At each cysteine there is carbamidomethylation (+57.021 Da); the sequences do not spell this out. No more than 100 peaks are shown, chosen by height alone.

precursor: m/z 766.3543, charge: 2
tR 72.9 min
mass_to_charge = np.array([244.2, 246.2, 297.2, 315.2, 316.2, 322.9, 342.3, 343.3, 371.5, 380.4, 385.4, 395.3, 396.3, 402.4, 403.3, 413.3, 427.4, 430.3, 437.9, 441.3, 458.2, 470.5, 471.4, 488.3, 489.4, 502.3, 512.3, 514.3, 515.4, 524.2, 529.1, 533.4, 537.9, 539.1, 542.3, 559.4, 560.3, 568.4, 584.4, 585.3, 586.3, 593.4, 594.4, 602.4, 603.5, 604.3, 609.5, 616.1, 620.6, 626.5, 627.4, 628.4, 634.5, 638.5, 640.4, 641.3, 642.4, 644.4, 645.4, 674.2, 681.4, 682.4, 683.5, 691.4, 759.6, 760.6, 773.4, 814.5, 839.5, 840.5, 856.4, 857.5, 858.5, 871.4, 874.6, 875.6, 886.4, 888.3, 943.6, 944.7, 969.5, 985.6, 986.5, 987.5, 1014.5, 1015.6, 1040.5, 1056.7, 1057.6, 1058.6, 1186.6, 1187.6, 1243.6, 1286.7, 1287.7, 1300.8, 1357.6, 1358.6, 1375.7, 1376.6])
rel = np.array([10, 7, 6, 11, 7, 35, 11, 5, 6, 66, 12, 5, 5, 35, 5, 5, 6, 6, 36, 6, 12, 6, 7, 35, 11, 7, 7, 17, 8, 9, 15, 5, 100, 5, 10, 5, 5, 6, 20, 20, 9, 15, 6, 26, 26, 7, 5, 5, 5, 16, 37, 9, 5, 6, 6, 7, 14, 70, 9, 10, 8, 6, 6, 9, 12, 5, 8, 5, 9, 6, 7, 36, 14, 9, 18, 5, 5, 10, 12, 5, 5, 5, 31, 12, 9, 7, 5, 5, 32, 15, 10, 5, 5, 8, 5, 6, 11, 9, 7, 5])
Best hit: DVNEAEDDLERAR (firm)
Calculated monoisotopic mass: 1530.6910 Da | Explained intensity: 61% | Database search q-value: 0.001 | Protein: Uncharacterized protein (Bd2726, Q6MJP4) | Residues: 516-528 | Precursor neutral mass: 1530.694 Da | Residues whose order the peaks leave open: D1-N3, L9-E10
Fragment annotation:
246.2 → y2
380.4 → y6^2
385.4 → y3-17
402.4 → y3
403.3 → y3 13C
430.3 → a4
437.9 → y7^2
441.3 → b4-17
458.2 → b4
502.3 → y8^2
512.3 → b5-17
514.3 → y4-17
529.1 → b5 or y9-18^2
537.9 → y9^2
602.4 → y10^2
626.5 → y5-18
627.4 → y5-17
628.4 → y5-17 13C
640.4 → b6-18
641.3 → b6-17
644.4 → y5
645.4 → y5 13C
759.6 → y6
760.6 → y6 13C
773.4 → b7
856.4 → y7-18
857.5 → y7-17
858.5 → y7-17 13C
871.4 → b8-17
874.6 → y7
875.6 → y7 13C
888.3 → b8
985.6 → y8-18
986.5 → y8-17
987.5 → y8-17 13C
1056.7 → y9-18
1057.6 → y9-17
1058.6 → y9-17 13C
1186.6 → y10-17
1187.6 → y10-17 13C
1286.7 → b11
1287.7 → b11 13C
1357.6 → b12
1358.6 → b12 13C

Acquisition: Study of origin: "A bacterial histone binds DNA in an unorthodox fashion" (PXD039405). The sample: organism: Bdellovibrio bacteriovorus; material: cells; extract: sucrose gradient top fraction (soluble cytosolic proteins); method: LTQ Orbitrap Velos, CID, 120 min stepped gradient. The protease here was trypsin. The technique used to fragment the peptides was CID. MS2 resolution: low (0.5 m/z tolerance).